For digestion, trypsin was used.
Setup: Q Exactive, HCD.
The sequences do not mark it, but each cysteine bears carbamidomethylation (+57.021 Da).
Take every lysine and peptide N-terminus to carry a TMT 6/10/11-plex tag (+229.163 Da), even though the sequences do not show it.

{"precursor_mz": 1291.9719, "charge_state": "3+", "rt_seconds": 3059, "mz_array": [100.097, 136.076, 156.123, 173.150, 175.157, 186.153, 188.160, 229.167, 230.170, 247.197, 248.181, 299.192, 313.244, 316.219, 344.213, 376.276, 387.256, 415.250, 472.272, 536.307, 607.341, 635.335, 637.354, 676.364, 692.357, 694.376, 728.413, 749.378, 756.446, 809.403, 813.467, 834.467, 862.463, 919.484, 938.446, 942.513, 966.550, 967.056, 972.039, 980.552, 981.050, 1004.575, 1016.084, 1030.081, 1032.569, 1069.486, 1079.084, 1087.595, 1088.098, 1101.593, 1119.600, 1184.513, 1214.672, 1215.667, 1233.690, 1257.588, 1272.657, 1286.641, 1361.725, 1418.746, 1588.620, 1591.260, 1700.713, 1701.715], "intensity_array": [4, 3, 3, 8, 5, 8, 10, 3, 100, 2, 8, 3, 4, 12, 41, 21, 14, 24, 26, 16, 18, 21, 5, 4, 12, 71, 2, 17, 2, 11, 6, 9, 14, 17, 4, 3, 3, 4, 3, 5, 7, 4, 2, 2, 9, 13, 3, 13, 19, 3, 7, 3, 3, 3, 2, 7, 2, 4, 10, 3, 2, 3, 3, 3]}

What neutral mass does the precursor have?
The neutral mass is 3872.894 Da, from (m/z − 1.00728) × 3.

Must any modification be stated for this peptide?
No, nothing to report.

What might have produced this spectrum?
NAGYGGLGLSIEGPSKVDINCEDMEDGTCK
How sure: 0.99

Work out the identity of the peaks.
  376.276 y1+
  536.307 y2+
  637.354 y3+
  694.376 y4+
  809.403 y5+
  938.446 y6+
  1069.486 y7+
  1184.513 y8+
  1700.713 y12+
  344.213 b1+
  415.250 b2+
  472.272 b3+
  635.335 b4+
  692.357 b5+
  749.378 b6+
  862.463 b7+
  919.484 b8+
  1032.569 b9+
  1119.600 b10+
  1361.725 b12+
  1418.746 b13+
  980.552 b16++
  1030.081 b17++
  1087.595 b18++
  676.364 y4-H2O+
  1101.593 b10-H2O+
  1214.672 b11-H2O+
  1215.667 b11-NH3+
  972.039 b16-NH3++
  1079.084 b18-NH3++
  1272.657 b21-NH3++
  316.219 a1+
  387.256 a2+
  607.341 a4+
  834.467 a7+
  1004.575 a9+
  756.446 internal PSKVD
  136.076 Y immonium
  230.170 intact tag
  981.050 b16++ iso1
  1088.098 b18++ iso1
  1701.715 y12+ iso1

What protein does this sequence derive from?
Filamin-C (Flnc, Q8VHX6), residues 2069 to 2098.

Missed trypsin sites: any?
1, C-terminal to K16.